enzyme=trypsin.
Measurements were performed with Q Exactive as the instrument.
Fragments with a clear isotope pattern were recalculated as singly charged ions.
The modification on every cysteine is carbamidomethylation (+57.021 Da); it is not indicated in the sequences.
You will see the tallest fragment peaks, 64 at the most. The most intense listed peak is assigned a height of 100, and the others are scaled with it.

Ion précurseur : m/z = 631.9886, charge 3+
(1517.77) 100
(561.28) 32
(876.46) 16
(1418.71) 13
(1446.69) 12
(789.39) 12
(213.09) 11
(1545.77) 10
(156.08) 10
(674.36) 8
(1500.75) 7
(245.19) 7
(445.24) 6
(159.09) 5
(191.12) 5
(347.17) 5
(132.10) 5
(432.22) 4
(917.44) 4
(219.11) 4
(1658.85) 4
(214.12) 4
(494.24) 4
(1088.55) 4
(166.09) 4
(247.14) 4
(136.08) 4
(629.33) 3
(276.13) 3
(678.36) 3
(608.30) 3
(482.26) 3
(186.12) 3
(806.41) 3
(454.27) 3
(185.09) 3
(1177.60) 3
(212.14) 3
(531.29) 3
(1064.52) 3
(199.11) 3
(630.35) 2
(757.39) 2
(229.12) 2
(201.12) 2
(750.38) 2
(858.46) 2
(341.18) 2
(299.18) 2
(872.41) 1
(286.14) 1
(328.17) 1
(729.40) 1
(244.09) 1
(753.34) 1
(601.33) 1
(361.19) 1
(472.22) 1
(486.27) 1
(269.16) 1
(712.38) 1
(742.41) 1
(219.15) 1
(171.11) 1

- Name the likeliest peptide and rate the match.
  AFQFVNVPDPTFVYIH (confidence 99%)

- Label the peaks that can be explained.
  136.08 is imm(Y), 156.08 is y1, 191.12 is a2, 219.11 is b2, 269.16 is y2, 347.17 is b3, 361.19 is int FVN, 432.22 is y3, 445.24 is int PTFV, 494.24 is b4, 531.29 is y4, 678.36 is y5, 789.39 is b7-17, 806.41 is b7, 858.46 is y7-18, 876.46 is y7, 1088.55 is y9

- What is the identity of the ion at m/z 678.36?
  The peak at m/z 678.36 is the ion y5, which here means the last 5 residues (FVYIH), charge 1+.

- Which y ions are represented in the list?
  y1, y2, y3, y4, y5, y7 and y9.